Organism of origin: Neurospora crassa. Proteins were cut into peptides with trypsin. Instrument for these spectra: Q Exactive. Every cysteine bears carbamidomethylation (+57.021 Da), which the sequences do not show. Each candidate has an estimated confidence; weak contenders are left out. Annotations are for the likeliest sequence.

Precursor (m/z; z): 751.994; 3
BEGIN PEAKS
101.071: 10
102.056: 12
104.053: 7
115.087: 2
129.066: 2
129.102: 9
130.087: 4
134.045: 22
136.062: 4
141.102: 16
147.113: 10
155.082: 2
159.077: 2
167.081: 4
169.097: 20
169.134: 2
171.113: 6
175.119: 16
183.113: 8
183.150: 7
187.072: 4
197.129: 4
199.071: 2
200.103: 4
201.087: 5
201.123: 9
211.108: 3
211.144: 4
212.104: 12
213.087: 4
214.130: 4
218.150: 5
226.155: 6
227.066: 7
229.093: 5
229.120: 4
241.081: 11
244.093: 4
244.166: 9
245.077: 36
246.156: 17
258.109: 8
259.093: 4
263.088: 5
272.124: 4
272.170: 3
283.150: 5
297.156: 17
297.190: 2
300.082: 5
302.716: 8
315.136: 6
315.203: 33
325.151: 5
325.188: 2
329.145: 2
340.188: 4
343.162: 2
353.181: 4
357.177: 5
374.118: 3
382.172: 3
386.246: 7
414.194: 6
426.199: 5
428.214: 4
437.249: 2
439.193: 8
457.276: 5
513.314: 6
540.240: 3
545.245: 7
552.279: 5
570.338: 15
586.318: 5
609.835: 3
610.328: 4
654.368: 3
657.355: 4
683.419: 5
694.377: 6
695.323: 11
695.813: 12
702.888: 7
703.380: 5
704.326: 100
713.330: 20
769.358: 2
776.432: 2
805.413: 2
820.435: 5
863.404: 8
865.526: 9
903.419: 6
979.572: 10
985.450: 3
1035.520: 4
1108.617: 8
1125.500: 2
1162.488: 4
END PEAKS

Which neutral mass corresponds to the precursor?
With 1.00728 as the proton mass, (m/z − 1.00728) × 3 = 2252.960 Da.

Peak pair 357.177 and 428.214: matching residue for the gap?
The two peaks differ by 71.037; this matches alanine (A), residue mass 71.037.

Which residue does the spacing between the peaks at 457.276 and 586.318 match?
The distance between the peaks is 129.042, which fits the residue mass of glutamate (E), 129.043.

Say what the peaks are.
{"y1+": 147.113, "y2+": 218.150, "y3+": 315.203, "y5+": 457.276, "y6+": 586.318, "y7+": 657.355, "y9+": 903.419, "b2+": 171.113, "b4+": 357.177, "b5+": 428.214, "y1-H2O+": 129.102, "y1-NH3+": 130.087, "y2-NH3+": 201.123, "y3-H2O+": 297.190, "Imm-E": 102.056, "Imm-M": 104.053}

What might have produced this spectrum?
* IGADAVGEAADS[+79.9663]DVDMAEAAPAK [confident, 99%]

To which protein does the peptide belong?
Uncharacterized protein (NCU02236, Q7S443), residues 479 to 501.